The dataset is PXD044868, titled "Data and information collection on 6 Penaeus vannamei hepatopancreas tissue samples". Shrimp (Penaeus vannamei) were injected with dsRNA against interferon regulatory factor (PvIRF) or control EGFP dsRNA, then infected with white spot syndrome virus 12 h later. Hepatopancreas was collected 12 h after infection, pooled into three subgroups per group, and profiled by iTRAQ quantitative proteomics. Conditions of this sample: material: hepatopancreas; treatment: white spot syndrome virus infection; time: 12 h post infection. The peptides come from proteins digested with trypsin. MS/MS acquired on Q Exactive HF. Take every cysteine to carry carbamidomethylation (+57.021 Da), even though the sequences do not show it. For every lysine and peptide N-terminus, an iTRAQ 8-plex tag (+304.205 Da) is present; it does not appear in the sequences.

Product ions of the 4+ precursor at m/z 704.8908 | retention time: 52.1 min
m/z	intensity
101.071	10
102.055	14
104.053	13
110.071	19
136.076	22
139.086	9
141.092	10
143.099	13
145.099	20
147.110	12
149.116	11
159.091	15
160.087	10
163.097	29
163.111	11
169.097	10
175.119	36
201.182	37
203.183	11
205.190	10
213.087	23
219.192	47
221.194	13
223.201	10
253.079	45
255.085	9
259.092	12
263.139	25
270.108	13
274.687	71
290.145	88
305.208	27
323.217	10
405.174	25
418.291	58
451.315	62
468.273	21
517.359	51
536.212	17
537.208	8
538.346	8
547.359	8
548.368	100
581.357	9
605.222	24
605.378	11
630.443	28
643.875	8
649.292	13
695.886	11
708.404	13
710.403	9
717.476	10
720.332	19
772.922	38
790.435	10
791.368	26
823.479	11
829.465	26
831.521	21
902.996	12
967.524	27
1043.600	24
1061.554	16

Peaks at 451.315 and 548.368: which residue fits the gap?
Between the peaks lies a gap of 97.053, matching proline (P), for which the residue mass is 97.053.

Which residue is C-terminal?
The residue is lysine (K).

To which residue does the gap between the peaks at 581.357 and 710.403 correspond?
The distance between the peaks is 129.046, which fits the residue mass of glutamate (E), 129.043.

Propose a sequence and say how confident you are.
YLEGSKEELFEMGFPK (99%)

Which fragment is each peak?
ion	m/z
y1 +K	451.315
y2 +P	548.368
y2^2	274.687
b1 +Y	468.273
b2 +L	581.357
b3 +E	710.403
b6^2 +GSK	643.875
b7^2 +E	708.404
b8^2 +E	772.922
b9^2 +L	829.465
b10^2 +F	902.996
b11^2 +E	967.524
b13^2 +MG	1061.554
immonium E	102.055
immonium M	104.053
immonium Y	136.076

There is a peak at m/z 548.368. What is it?
The peak at m/z 548.368 is assigned to y2, which represents the last 2 residues (PK), charge 1+.